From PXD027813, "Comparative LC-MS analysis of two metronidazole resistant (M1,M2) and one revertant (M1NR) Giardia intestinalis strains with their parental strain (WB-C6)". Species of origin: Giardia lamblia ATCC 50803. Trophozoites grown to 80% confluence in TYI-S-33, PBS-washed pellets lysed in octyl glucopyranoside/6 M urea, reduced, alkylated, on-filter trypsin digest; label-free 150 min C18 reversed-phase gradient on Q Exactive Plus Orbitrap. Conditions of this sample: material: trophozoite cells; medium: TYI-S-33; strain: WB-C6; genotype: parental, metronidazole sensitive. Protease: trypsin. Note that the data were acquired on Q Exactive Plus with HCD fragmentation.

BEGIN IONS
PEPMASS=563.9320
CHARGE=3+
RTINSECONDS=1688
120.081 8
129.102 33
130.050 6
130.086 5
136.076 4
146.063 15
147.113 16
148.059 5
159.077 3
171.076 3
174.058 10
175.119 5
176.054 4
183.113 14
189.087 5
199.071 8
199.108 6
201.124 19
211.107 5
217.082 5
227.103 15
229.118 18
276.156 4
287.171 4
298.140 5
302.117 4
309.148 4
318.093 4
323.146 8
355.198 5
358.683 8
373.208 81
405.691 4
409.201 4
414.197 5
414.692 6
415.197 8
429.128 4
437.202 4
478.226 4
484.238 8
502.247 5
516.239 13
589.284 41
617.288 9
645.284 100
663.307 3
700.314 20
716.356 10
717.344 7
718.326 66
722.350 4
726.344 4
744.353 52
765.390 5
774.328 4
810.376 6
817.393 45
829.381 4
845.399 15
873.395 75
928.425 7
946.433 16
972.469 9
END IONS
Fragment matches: 147.113 y(1)+ +K, 276.156 y(2)+ +E, 373.208 y(3)+ +P, 502.247 y(4)+ +E, 589.284 y(5)+ +S, 718.326 y(6)+ +E, 817.393 y(7)+ +V, 409.201 y(7)++, 946.433 y(8)+ +E, 516.239 b(4)+, 645.284 b(5)+ +E, 323.146 b(5)++, 744.353 b(6)+ +V, 873.395 b(7)+ +E, 437.202 b(7)++, 972.469 b(8)+ +V, 129.102 y(1)-H2O+, 130.086 y(1)-NH3+, 355.198 y(3)-H2O+, 484.238 y(4)-H2O+, 700.314 y(6)-H2O+, 928.425 y(8)-H2O+, 726.344 b(6)-H2O+, 478.226 b(8)-NH3++, 617.288 a(5)+, 716.356 a(6)+, 845.399 precursor++, 189.087 ES-CO internal, 199.071 ES-H2O internal, 199.108 EP-CO internal, 201.124 EV-CO internal, 211.107 EV-H2O internal, 217.082 ES internal, 227.103 EP internal, 229.118 EV internal
Peptide call: TREEEVEVESEPEK
Probability correct: 0.99
Modified residues: none; Monoisotopic mass: 1688.7741 Da; From protein: Heat shock protein 90 (GL50803_0098054, A0A644F9H9); Location: 213-226; Measured neutral mass: 1688.774 Da; Residues whose order the peaks leave open: T1-E4